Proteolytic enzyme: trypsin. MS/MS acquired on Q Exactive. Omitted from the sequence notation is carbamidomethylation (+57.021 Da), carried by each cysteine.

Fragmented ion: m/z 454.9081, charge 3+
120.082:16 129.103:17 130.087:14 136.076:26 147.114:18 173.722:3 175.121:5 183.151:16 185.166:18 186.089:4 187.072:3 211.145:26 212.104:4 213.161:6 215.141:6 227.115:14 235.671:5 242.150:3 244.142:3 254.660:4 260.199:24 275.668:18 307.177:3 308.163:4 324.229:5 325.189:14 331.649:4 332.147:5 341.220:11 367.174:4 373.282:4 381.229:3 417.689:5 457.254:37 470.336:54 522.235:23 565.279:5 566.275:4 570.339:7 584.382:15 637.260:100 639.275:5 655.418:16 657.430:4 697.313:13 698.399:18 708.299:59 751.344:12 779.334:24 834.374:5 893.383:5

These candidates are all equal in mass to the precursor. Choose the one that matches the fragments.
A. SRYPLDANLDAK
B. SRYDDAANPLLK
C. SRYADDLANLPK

It's B: SRYDDAANPLLK.

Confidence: very high
Assignments: y1 147.114, y2 260.199, y3 373.282, y4 470.336, y4^2 235.671, y5 584.382, y6 655.418, b2 244.142, b4 522.235, b5 637.260, b6 708.299, b7 779.334, b8 893.383, y1-18 129.103, y1-17 130.087, b2-17 227.115, a7 751.344, internal PL-28 183.151, internal AN 186.089, internal DA 187.072, internal PL 211.145, internal NP 212.104, internal PLL 324.229, internal NPL 325.189, imm. Y 136.076